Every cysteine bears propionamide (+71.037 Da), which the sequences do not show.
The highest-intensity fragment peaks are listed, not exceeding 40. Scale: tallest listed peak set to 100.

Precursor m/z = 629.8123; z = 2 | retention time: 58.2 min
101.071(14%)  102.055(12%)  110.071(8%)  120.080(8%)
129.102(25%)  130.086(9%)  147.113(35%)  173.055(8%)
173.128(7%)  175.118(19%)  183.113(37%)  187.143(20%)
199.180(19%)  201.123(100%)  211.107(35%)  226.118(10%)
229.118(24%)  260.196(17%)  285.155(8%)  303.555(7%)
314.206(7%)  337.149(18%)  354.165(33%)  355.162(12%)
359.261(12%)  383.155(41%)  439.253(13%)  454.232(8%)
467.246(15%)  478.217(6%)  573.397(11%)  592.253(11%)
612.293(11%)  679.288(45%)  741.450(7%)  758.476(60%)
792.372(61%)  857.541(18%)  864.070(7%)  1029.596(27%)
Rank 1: (pyro)-QELILSNSEDK [99%]
Mass error: +0.9 ppm | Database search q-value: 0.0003 | Source protein: Coatomer subunit alpha (COPA, Q27954) | Species: Bos taurus | Order not fixed by the main ion series: Q1-L3, S8-D10
Ions assigned:
* 147.113 = y1
* 478.217 = y4
* 592.253 = y5
* 679.288 = y6
* 792.372 = y7
* 354.165 = b3
* 467.246 = b4
* 129.102 = y1-H2O
* 130.086 = y1-NH3
* 439.253 = a4
* 314.206 = ILS internal
* 101.071 = immonium Q
* 102.055 = immonium E
Probable co-eluting peptide: EVGDVGQTLVIK, charge 2, m/z 629.36; its peaks: b2 229.118, y2 260.196, y5 573.397, y7 758.476, y8 857.541, y10 1029.596

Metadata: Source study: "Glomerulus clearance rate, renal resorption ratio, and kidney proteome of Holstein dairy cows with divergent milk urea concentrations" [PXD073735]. Sample: Bos taurus. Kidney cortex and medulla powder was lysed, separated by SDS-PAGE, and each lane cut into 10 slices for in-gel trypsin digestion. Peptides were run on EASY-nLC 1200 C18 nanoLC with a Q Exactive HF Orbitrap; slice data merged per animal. Conditions of this sample: strain: German Holstein; material: kidney cortex and medulla; medium: total mixed ration, 15% crude protein. Enzyme: trypsin. The experiment used Q Exactive HF as its mass spectrometer.